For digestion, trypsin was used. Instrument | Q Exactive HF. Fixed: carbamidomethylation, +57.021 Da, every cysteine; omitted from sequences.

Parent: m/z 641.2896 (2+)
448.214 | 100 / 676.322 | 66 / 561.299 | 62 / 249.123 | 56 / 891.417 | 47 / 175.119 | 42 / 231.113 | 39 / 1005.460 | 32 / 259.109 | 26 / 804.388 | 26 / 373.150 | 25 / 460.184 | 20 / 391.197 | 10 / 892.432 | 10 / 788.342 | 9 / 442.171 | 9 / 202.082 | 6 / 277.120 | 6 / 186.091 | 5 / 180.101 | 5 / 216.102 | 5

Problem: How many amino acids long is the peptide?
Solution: Residues: 11.

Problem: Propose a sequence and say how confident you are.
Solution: EFNSQDIGTDR (99%)

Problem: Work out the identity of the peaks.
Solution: 175.12 (y1); 202.08 (int. NS); 249.12 (a2); 259.11 (b2-H2O); 277.12 (b2); 373.15 (b3-H2O); 391.20 (y3); 448.21 (y4); 460.18 (b4-H2O); 561.30 (y5); 676.32 (y6); 804.39 (y7); 891.42 (y8); 1005.46 (y9)